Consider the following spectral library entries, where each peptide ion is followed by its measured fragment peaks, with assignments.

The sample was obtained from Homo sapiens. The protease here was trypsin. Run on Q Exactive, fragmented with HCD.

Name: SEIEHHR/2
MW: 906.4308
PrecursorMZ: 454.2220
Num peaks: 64
101.071 5
102.055 7 imm E
105.066 1
126.055 20
129.102 37
130.086 5
144.065 4
147.113 10
153.065 1
154.050 22
171.076 23
172.060 4
175.119 4 y1
189.087 93 a2
197.128 6
199.071 5 b2-18
208.663 2
215.139 10 int(EI-28)
216.098 4
217.082 77 b2
240.134 5
243.134 10 int(EI)
244.093 1
257.160 6
258.145 9
275.171 8
285.120 3
286.104 1
303.129 3
303.882 2
304.162 1
312.155 4 b3-18
330.166 7 b3
345.177 1
354.166 1
362.203 12
395.682 3
396.182 3
399.186 1
404.197 6
405.188 1
414.161 1
414.191 2
431.223 4 y3-18
432.173 1
432.206 2 y3-17
434.224 2
449.235 44 y3
527.245 2
545.255 3
549.245 3
550.247 3
560.266 14 y4-18
578.225 1
578.277 44 y4
655.339 3
673.350 5 y5-18
674.336 4 y5-17
678.284 6
679.289 16
691.361 100 y5
802.391 5 y6-18
807.380 2
820.405 3 y6
Confidence: very high, 98%

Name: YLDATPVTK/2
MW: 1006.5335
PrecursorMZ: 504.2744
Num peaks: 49
110.071 2
119.049 3
126.055 2
129.102 11 y1-18
130.086 2 y1-17
136.075 100 imm Y
147.044 1
147.113 3 y1
154.050 2
169.133 4 int(PV-28)
171.076 2
187.071 1 int(DA)
189.087 5
197.128 4 int(PV)
201.123 2 int(VT)
217.082 3
229.118 2 int(LD)
230.150 3 y2-18
245.077 2
248.160 14 y2
249.159 61 a2
270.108 1 int(DAT-18)
275.208 1
277.154 8 b2
280.166 2 int(TPV-18)
288.119 3 int(DAT)
298.176 8 int(TPV)
341.145 3
347.229 1 y3
367.161 2
392.181 4 b3
399.223 1 int(TPVT)
426.270 3 y4-18
444.281 40 y4
484.239 2
527.317 2 y5-18
545.328 7 y5
567.277 1
585.287 2
598.355 2 y6-18
616.365 12 y6
647.322 1
687.365 2
713.381 6 y7-18
731.391 61 y7
790.429 3
826.464 2 y8-18
844.475 15 y8
918.524 1
Confidence: very high, 99%

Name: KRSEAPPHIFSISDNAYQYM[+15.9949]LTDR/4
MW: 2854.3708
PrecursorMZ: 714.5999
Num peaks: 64
101.071 7 imm Q
110.071 9 imm H
119.049 7
120.081 5 imm F
129.102 16
136.076 100 imm Y
175.119 20 y1
181.097 5
207.113 4
215.139 5 int(LT)
230.079 5
239.114 7
290.145 5 y2
292.128 9 int(YQ)
303.880 5
391.193 16 y3
407.691 5 y6^2+
438.247 8
452.242 17 b8^2+
462.716 8 y7-18^2+
494.787 6
504.277 24 y4
508.786 12 b9^2+
560.621 5 b15^3+
572.314 10 b5
582.318 10 b10^2+
584.298 11 b16^3+
587.313 12 y5-64
616.830 11 b11-18^2+
617.330 13 b11-18^2+ isotope
623.646 6
625.835 13 b11^2+
651.312 24 y5
656.893 9
673.371 13 b12-18^2+
682.378 12 b12^2+
683.852 4
716.887 5 b13-18^2+
725.894 8 b13^2+
750.376 33 y6-64
774.401 5 b14-18^2+
783.406 42 b14^2+
814.374 53 y6
819.402 4
826.429 4
831.421 4 b15-18^2+
831.915 9 b15-17^2+
840.427 59 b15^2+
861.408 10
861.948 18
866.940 6 b16-18^2+
867.436 16 b16-17^2+
875.945 73 b16^2+
878.435 28 y7-64
903.478 6 b8
925.405 11 y7-17
942.433 39 y7
943.979 5
951.971 5
957.476 18 b17^2+
1016.561 9 b9
1021.507 13 b18^2+
1041.495 13 y8-64
1105.496 17 y8
Confidence: very high, 99%

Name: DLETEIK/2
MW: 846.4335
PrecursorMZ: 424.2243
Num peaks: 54
102.055 5 imm E
129.102 18 y1-18
130.086 7 y1-17
136.075 8
138.091 2
141.102 5
147.113 14 y1
155.118 1
156.102 4
183.113 9
184.097 3
185.092 1
195.076 2
197.128 1
201.123 100 a2
203.102 2 int(ET-28)
211.107 2 b2-18
213.087 5 int(ET-18)
215.139 3 int(LE-28)
229.118 10 b2
231.097 7 int(ET)
242.150 1
242.186 3 y2-18
243.134 6 int(LE)
258.144 2
260.197 20 y2
265.118 10
276.155 1
293.113 4
296.124 1
324.119 4
342.129 10 int(ETE-18)
344.181 1 int(LET)
360.140 12 int(ETE)
371.228 5 y3-18
371.703 1
389.239 3 y3
404.250 2
406.705 1
416.297 1
427.219 1
442.266 1
445.228 1
455.212 2
473.225 1 int(LETE)
490.286 17 y4
517.333 2
531.324 2
570.360 1
583.306 3
588.370 4
601.318 16 y5-18
619.328 34 y5
788.485 2
Confidence: high, 95%

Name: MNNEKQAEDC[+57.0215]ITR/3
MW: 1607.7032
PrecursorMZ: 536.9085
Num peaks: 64
101.071 33 imm Q
102.055 23 imm E
104.053 94 imm M
105.066 7
120.081 10
129.066 18
129.102 82
130.086 14
133.043 8 imm C(cam)
136.076 13
147.113 44
175.119 27 y1
181.060 9
198.087 8
201.069 21
208.290 10
216.098 20
229.064 15 b2-17
229.093 9 int(NN)
240.134 15
242.186 15
246.090 27 b2
246.156 21
249.159 40
260.197 100
276.167 29 y2
277.154 84
358.135 10 int(NNE)
361.183 8
389.250 29 y3
390.237 11
423.260 23
444.711 8
452.702 11
487.721 8 y8-18^2+
495.233 7
495.735 7
508.250 9
549.280 62 y4
560.774 15 y9^2+
565.263 31
597.262 26
600.782 47
632.781 38
637.293 10
656.295 9
664.307 66 y5
673.803 8 y11-17^2+
682.316 19 y11^2+
688.296 7
708.326 18
722.312 8
730.825 21 y12-17^2+
739.336 35 y12^2+
740.328 13
745.327 7 b6
766.334 7
775.338 11 y6-18
793.348 41 y6
864.386 76 y7
974.438 13 y8-18
975.418 22 y8-17
992.445 46 y8
1120.539 16 y9
Confidence: very high, 99%